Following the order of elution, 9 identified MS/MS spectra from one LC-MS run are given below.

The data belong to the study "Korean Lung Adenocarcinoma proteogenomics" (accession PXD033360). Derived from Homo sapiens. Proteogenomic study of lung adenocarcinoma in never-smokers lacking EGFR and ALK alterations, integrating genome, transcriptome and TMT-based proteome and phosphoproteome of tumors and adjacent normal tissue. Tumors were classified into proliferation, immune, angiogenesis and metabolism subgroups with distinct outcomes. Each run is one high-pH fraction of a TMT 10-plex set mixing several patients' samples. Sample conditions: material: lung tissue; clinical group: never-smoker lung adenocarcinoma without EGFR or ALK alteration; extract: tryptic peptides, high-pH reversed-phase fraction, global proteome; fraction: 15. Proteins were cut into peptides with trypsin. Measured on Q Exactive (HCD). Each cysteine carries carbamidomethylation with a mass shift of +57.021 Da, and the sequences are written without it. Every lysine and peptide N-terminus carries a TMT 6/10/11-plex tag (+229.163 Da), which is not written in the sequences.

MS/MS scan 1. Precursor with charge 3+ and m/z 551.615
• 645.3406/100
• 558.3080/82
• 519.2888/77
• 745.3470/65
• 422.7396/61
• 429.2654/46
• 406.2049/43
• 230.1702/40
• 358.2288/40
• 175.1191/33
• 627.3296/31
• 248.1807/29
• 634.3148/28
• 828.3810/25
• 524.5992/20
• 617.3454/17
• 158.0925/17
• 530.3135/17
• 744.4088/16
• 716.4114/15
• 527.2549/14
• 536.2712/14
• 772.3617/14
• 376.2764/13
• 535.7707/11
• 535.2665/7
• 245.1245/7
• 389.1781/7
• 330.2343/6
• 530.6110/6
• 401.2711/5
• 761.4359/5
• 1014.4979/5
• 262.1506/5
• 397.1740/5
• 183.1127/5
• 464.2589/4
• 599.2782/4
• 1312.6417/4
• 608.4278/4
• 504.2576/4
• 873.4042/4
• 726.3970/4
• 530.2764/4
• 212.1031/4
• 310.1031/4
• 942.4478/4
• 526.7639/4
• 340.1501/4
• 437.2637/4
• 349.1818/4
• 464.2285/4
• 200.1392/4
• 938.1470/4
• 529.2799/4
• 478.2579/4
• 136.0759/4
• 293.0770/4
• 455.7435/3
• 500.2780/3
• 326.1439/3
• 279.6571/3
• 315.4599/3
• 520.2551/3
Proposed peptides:
1. QAESVM(ox)QDLGSSR | highly likely, 90%
Chemical formula: C63[13C]4H114N19[15N]O26S
Theoretical neutral mass: 1651.8038 Da
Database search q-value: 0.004
Species: Homo sapiens
Order not fixed by the main ion series: M6-Q7
Peak labels: [(158.0925, "y1-NH3"), (175.1191, "y1"), (230.1702, "tag ion"), (245.1245, "y2-NH3"), (262.1506, "y2"), (330.2343, "a1"), (349.1818, "y3"), (358.2288, "b1"), (389.1781, "y4-NH3"), (401.2711, "a2"), (406.2049, "y4"), (429.2654, "b2"), (519.2888, "y5"), (530.2764, "precursor-CH4SO+++"), (530.3135, "a3"), (530.6110, "precursor-CH4SO+++ M+1"), (558.3080, "b3"), (617.3454, "a4"), (627.3296, "b4-H2O"), (634.3148, "y6"), (645.3406, "b4"), (716.4114, "a5"), (726.3970, "b5-H2O"), (744.4088, "b5"), (745.3470, "y7-NH3")]

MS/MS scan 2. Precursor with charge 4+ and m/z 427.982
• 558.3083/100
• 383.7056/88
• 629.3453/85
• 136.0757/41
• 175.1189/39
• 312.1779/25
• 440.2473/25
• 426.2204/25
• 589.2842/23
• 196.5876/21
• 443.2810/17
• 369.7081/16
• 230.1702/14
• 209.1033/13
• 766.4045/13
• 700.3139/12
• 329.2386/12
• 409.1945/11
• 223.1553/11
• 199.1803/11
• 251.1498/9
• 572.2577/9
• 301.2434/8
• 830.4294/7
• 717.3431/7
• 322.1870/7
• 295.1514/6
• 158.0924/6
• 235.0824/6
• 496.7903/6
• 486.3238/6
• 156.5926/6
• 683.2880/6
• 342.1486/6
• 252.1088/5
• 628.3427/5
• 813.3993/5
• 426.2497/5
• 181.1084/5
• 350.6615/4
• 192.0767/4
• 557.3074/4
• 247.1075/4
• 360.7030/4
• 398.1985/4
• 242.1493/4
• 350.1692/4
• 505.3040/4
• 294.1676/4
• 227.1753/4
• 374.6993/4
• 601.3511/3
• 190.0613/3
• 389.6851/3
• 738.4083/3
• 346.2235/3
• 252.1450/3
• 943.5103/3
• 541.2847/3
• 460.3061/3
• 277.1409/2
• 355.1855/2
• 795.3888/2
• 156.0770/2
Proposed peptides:
1. VNDAHLLQYNHR | almost certain, 99%
Chemical formula: C72[13C]4H118N23[15N]O21
Theoretical neutral mass: 1707.9008 Da
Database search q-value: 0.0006
Species: Homo sapiens
Order not fixed by the main ion series: none
Peak labels: [(136.0757, "imm(Y)"), (156.5926, "y2++"), (158.0924, "y1-NH3"), (175.1189, "y1"), (181.1084, "int AH-CO"), (199.1803, "int LL-CO"), (209.1033, "int AH"), (223.1553, "int HL-CO"), (227.1753, "int LL"), (230.1702, "tag ion"), (242.1493, "int LQ"), (251.1498, "int HL"), (252.1088, "int NH"), (294.1676, "y2-H2O"), (301.2434, "a1"), (312.1779, "y2"), (322.1870, "int AHL"), (329.2386, "b1"), (350.6615, "y5-NH3++"), (374.6993, "b5-H2O++"), (383.7056, "b5++"), (409.1945, "y3-NH3"), (426.2204, "y3"), (440.2473, "b6++"), (443.2810, "b2"), (496.7903, "b7++"), (541.2847, "b3-NH3"), (558.3083, "b3"), (572.2577, "y4-NH3"), (589.2842, "y4"), (601.3511, "a4"), (629.3453, "b4"), (700.3139, "y5-NH3"), (717.3431, "y5"), (738.4083, "a5"), (766.4045, "b5"), (813.3993, "y6-NH3"), (830.4294, "y6"), (943.5103, "y7")]

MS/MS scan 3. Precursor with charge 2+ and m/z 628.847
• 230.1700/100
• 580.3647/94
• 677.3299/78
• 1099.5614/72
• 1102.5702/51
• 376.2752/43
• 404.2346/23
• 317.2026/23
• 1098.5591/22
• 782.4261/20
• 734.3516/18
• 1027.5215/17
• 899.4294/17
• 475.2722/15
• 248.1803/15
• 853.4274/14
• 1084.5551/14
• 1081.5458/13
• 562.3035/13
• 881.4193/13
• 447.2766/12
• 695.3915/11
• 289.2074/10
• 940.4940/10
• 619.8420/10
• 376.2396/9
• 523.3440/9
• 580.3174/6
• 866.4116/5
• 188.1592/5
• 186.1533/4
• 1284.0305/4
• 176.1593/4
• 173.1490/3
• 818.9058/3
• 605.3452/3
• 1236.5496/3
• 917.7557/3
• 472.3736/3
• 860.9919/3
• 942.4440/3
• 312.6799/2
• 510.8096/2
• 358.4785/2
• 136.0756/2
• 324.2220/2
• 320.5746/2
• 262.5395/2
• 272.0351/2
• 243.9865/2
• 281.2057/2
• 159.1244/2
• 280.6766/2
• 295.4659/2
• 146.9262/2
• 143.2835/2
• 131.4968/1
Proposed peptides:
1. SSASDGFK | almost certain, 99%
Chemical formula: C49[13C]8H91N11[15N]2O18
Theoretical neutral mass: 1255.6814 Da
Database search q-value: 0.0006
Species: Homo sapiens
Order not fixed by the main ion series: none
Peak labels: [(230.1700, "tag ion"), (289.2074, "a1"), (317.2026, "b1"), (376.2396, "a2"), (376.2752, "y1"), (404.2346, "b2"), (447.2766, "a3"), (475.2722, "b3"), (523.3440, "y2"), (562.3035, "b4"), (580.3647, "y3"), (619.8420, "precursor-H2O++"), (677.3299, "b5"), (695.3915, "y4"), (734.3516, "b6"), (782.4261, "y5"), (853.4274, "a7"), (881.4193, "b7"), (940.4940, "y7")]

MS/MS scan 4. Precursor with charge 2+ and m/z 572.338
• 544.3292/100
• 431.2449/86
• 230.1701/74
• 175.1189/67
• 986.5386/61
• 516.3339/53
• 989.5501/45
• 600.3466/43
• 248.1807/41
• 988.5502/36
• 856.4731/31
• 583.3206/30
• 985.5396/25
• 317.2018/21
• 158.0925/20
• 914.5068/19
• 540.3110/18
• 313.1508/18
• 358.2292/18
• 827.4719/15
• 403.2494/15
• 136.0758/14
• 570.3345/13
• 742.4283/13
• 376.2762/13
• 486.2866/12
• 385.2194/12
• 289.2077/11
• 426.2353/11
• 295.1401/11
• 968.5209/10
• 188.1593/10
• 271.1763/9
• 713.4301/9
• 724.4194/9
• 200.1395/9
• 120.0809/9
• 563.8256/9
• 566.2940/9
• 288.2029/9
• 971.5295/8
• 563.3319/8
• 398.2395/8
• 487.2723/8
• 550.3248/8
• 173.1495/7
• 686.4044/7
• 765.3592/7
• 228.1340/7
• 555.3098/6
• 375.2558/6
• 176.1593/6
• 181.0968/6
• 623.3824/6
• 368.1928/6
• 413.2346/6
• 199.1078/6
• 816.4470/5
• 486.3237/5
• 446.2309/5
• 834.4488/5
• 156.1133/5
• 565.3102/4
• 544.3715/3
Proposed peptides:
1. SNIPTNLR | almost certain, 99%
Chemical formula: C46[13C]4H87N14[15N]O15
Theoretical neutral mass: 1142.6611 Da
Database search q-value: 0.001
Species: Homo sapiens
Order not fixed by the main ion series: P4-T5
Peak labels: [(158.0925, "y1-NH3"), (175.1189, "y1"), (181.0968, "int PT-H2O"), (199.1078, "int PT"), (200.1395, "int NI-CO"), (228.1340, "int NI"), (230.1701, "tag ion"), (271.1763, "y2-NH3"), (288.2029, "y2"), (289.2077, "a1"), (295.1401, "int PTN-H2O"), (313.1508, "int PTN"), (317.2018, "b1"), (385.2194, "y3-NH3"), (403.2494, "a2"), (413.2346, "b2-H2O"), (426.2353, "int NIPT"), (431.2449, "b2"), (516.3339, "a3"), (544.3292, "b3"), (563.3319, "precursor-H2O++"), (563.8256, "precursor-NH3++"), (583.3206, "y5-NH3"), (600.3466, "y5"), (713.4301, "y6"), (724.4194, "b5-H2O"), (742.4283, "b5"), (827.4719, "y7"), (856.4731, "b6")]

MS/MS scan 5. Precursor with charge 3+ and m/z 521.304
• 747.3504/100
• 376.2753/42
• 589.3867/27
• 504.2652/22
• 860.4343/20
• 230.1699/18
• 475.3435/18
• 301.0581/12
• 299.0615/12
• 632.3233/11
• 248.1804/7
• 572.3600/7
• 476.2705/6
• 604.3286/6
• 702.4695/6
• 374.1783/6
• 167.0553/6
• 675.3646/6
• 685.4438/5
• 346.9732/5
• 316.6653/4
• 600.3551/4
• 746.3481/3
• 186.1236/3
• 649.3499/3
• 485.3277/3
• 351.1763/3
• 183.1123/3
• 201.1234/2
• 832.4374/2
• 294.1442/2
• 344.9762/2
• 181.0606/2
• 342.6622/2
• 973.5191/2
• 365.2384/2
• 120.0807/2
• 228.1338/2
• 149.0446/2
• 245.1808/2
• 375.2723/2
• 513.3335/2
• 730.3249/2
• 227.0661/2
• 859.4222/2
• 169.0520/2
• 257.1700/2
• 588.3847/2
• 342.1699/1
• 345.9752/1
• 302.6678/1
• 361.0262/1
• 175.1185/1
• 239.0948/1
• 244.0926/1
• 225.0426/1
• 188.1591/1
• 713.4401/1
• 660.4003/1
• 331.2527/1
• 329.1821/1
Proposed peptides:
1. E(-h2o)YQDLLNVK | highly likely, 90%
Chemical formula: C66[13C]8H118N14[15N]2O20
Theoretical neutral mass: 1560.8917 Da
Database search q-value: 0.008
Order not fixed by the main ion series: E1-Y2
Peak labels: [(228.1338, "int LN"), (230.1699, "tag ion"), (244.0926, "int QD"), (376.2753, "y1"), (475.3435, "y2"), (476.2705, "a2"), (504.2652, "b2"), (572.3600, "y3-NH3"), (589.3867, "y3"), (604.3286, "a3"), (632.3233, "b3"), (685.4438, "y4-NH3"), (702.4695, "y4"), (730.3249, "b4-NH3"), (747.3504, "b4"), (832.4374, "a5"), (860.4343, "b5"), (973.5191, "b6")]

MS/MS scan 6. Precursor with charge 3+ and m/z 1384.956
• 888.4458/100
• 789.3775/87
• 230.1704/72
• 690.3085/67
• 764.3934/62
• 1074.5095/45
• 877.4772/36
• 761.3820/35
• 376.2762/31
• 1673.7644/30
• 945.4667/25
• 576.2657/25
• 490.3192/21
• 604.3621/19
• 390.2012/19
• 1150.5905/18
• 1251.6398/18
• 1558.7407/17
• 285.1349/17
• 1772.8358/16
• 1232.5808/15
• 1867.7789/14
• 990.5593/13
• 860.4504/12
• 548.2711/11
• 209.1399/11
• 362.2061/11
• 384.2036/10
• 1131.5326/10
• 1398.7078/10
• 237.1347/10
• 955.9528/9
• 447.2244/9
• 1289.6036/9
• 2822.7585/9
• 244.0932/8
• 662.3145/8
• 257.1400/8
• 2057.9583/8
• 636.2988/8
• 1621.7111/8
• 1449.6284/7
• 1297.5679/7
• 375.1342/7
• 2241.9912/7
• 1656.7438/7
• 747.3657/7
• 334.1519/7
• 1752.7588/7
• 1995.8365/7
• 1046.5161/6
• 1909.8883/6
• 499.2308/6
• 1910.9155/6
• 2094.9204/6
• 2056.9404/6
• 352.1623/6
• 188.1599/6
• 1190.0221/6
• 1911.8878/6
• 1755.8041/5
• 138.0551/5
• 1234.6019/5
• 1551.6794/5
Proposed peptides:
1. CGENVVGEGTGCTAMDQVFHVDCFTCIICNNK via the M+2 peak | almost certain, 98%
Chemical formula: C166[13C]8H274N46[15N]2O57S6
Theoretical neutral mass: 4149.8551 Da
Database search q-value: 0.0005
Species: Homo sapiens
Order not fixed by the main ion series: T13-A14
Peak labels: [(209.1399, "int HV-CO"), (230.1704, "tag ion"), (237.1347, "int HV"), (244.0932, "int EN"), (257.1400, "int FH-CO"), (285.1349, "int FH"), (352.1623, "int HVD"), (362.2061, "a1"), (375.1342, "int MDQ"), (376.2762, "y1"), (384.2036, "int VFH"), (390.2012, "b1"), (447.2244, "b2"), (490.3192, "y2"), (499.2308, "int FHVD"), (548.2711, "a3"), (576.2657, "b3"), (604.3621, "y3"), (662.3145, "a4"), (690.3085, "b4"), (747.3657, "y4-NH3"), (761.3820, "a5"), (764.3934, "y4"), (789.3775, "b5"), (860.4504, "y5-NH3"), (877.4772, "y5"), (888.4458, "b6"), (945.4667, "b7"), (990.5593, "y6"), (1046.5161, "a8"), (1074.5095, "b8"), (1131.5326, "b9"), (1150.5905, "y7"), (1190.0221, "b20++"), (1232.5808, "b10"), (1251.6398, "y8"), (1289.6036, "b11"), (1398.7078, "y9"), (1449.6284, "b12"), (1558.7407, "y10"), (1621.7111, "b14"), (1656.7438, "y11-NH3"), (1673.7644, "y11"), (1752.7588, "b15"), (1755.8041, "y12-NH3"), (1772.8358, "y12"), (1867.7789, "b16"), (1909.8883, "y13"), (1995.8365, "b17"), (2094.9204, "b18"), (2241.9912, "b19")]

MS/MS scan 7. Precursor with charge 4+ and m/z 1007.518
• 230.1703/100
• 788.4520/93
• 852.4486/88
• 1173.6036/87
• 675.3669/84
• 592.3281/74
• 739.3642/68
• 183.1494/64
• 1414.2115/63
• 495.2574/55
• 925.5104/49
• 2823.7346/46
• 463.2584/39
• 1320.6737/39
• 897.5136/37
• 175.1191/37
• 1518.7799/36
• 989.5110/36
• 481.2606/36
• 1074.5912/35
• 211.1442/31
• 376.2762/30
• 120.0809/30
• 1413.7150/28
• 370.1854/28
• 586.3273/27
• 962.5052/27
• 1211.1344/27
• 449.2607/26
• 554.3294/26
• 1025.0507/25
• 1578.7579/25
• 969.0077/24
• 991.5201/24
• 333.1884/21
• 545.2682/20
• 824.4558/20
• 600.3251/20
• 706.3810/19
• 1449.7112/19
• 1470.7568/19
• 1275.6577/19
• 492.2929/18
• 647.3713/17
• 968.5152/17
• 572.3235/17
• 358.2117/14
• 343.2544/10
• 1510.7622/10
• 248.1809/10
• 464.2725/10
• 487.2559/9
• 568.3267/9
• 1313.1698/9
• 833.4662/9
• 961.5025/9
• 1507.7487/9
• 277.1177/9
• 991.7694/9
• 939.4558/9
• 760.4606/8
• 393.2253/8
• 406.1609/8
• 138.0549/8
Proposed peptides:
1. FSQM(ox)LHPIFEEASDVIKEEFPNENQVVFAR via the M+2 peak | almost certain, 99%
Chemical formula: C177[13C]8H280N42[15N]2O54S
Theoretical neutral mass: 4024.0446 Da
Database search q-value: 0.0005
Species: Homo sapiens
Order not fixed by the main ion series: F1-S2, P7-I8, F9-E10, A12-D14, P21-N22, N24-V26, F28-A29
Peak labels: [(120.0809, "imm(F)"), (175.1191, "y1"), (183.1494, "int PI-CO"), (211.1442, "int PI"), (230.1703, "tag ion"), (277.1177, "int FE"), (358.2117, "int PIF"), (393.2253, "y3"), (406.1609, "int FEE"), (464.2725, "b2"), (487.2559, "int PIFE"), (492.2929, "y4"), (495.2574, "b6++"), (592.3281, "b3"), (600.3251, "b8++"), (675.3669, "b4-CH4SO"), (739.3642, "b4"), (788.4520, "b5-CH4SO"), (824.4558, "a5"), (833.4662, "y7"), (852.4486, "b5"), (925.5104, "b6-CH4SO"), (939.4558, "b14++"), (962.5052, "y8"), (968.5152, "y14++"), (989.5110, "b6"), (1025.0507, "y15++"), (1074.5912, "y16++"), (1173.6036, "y10"), (1211.1344, "y19++"), (1275.6577, "y20++"), (1320.6737, "y11"), (1413.7150, "y22++"), (1414.2115, "y22++ M+1"), (1449.7112, "y12"), (1518.7799, "y24++"), (1578.7579, "y13")]

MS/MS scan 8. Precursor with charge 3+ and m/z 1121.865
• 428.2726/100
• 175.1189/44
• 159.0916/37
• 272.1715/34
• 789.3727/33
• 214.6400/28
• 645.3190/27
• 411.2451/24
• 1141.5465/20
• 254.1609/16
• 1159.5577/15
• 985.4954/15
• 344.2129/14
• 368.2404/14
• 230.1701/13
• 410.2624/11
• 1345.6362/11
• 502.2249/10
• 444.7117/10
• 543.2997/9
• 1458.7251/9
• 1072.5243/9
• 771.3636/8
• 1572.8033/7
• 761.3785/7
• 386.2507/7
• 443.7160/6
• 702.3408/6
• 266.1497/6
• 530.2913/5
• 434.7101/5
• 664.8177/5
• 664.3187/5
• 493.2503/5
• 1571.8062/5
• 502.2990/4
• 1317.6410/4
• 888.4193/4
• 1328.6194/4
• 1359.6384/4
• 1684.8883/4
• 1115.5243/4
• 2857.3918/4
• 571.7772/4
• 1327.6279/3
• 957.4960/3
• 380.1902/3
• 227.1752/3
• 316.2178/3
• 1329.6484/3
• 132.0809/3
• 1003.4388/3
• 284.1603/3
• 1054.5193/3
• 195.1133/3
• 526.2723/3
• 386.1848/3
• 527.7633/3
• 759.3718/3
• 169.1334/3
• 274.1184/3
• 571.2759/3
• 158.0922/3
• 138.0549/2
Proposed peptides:
1. NWDGSPVSSWILLAESNSADDETDDPRR via the M+2 peak | highly likely, 95%
Chemical formula: C140[13C]4H218N39[15N]O53
Theoretical neutral mass: 3360.5697 Da
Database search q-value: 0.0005
Species: Homo sapiens
Order not fixed by the main ion series: P6-V7, A14-D20, T23-D24, P26-R27
Peak labels: [(158.0922, "y1-NH3"), (159.0916, "imm(W)"), (175.1189, "y1"), (214.6400, "y3++"), (227.1752, "int IL"), (230.1701, "tag ion"), (254.1609, "int PR"), (266.1497, "int SPV-H2O"), (274.1184, "int SW"), (284.1603, "int SPV"), (316.2178, "a1"), (344.2129, "b1"), (380.1902, "y6++"), (410.2624, "y3-H2O"), (411.2451, "y3-NH3"), (428.2726, "y3"), (444.7117, "y7++"), (502.2249, "y8++"), (502.2990, "a2"), (526.2723, "y4-NH3"), (530.2913, "b2"), (543.2997, "y4"), (645.3190, "b3"), (702.3408, "b4"), (759.3718, "y6"), (761.3785, "a5"), (771.3636, "b5-H2O"), (789.3727, "b5"), (888.4193, "y7"), (957.4960, "a7"), (985.4954, "b7"), (1003.4388, "y8"), (1054.5193, "b8-H2O"), (1072.5243, "b8"), (1115.5243, "precursor-NH3+++"), (1141.5465, "b9-H2O"), (1159.5577, "b9"), (1317.6410, "a10"), (1327.6279, "b10-H2O"), (1328.6194, "b10-NH3"), (1345.6362, "b10"), (1458.7251, "b11"), (1571.8062, "b12"), (1572.8033, "b12 M+1"), (1684.8883, "b13")]

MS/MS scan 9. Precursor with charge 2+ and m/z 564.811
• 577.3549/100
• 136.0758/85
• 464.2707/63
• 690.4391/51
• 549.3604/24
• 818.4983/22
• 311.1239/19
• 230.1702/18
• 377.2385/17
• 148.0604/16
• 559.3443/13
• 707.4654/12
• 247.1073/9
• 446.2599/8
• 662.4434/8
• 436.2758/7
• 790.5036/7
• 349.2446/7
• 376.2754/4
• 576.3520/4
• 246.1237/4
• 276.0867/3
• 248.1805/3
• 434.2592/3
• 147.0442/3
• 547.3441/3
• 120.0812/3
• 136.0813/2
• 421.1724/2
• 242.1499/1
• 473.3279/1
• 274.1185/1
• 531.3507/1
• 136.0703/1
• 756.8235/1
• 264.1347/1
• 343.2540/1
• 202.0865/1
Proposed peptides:
1. FSLLQYE | almost certain, 99%
Chemical formula: C51[13C]4H82N9[15N]O15
Theoretical neutral mass: 1127.6066 Da
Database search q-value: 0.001
Species: Homo sapiens
Order not fixed by the main ion series: none
Peak labels: [(120.0812, "imm(F)"), (136.0758, "imm(Y)"), (148.0604, "y1"), (230.1702, "tag ion"), (242.1499, "int LQ"), (311.1239, "y2"), (349.2446, "a1"), (377.2385, "b1"), (421.1724, "y3-H2O"), (436.2758, "a2"), (446.2599, "b2-H2O"), (464.2707, "b2"), (549.3604, "a3"), (559.3443, "b3-H2O"), (577.3549, "b3"), (662.4434, "a4"), (690.4391, "b4"), (790.5036, "a5"), (818.4983, "b5")]